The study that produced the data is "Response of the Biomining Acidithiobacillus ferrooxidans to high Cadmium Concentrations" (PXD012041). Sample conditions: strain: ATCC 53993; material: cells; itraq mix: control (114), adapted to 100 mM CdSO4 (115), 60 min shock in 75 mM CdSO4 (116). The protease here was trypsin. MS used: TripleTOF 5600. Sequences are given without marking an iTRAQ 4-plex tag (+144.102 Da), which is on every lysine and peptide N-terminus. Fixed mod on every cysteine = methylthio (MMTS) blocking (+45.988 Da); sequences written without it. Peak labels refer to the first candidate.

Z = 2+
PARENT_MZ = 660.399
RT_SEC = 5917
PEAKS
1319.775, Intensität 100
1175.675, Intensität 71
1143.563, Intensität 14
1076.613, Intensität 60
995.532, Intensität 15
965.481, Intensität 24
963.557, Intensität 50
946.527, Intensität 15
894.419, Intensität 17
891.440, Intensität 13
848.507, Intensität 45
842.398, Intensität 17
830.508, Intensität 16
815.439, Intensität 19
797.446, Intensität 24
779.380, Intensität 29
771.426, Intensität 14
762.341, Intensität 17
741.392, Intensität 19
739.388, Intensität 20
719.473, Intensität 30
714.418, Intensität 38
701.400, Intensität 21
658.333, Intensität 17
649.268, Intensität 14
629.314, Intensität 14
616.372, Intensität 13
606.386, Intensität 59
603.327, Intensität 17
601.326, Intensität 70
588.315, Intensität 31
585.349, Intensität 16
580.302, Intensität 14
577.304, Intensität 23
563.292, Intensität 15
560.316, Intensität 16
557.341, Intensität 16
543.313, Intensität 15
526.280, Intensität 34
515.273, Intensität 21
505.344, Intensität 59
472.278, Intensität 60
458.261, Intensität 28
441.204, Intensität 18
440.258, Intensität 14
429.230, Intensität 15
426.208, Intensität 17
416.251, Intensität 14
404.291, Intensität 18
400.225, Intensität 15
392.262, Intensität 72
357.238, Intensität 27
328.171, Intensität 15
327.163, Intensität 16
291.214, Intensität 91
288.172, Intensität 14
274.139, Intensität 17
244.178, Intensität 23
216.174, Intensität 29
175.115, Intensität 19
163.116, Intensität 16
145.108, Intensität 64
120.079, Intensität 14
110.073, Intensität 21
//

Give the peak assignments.
291.214 -> y1 +K, 392.262 -> y2 +T, 505.344 -> y3 +L, 606.386 -> y4 +T, 719.473 -> y5 +L, 848.507 -> y6 +E, 963.557 -> y7 +D, 1076.613 -> y8 +L, 244.178 -> b1 +V, 601.326 -> b4 +LDE, 714.418 -> b5 +L, 830.508 -> y6-H2O, 416.251 -> y6-NH3²⁺, 946.527 -> y7-NH3, 797.446 -> b6-H2O, 145.108 -> whole tag

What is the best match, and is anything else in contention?
VLDELTLTK [99%]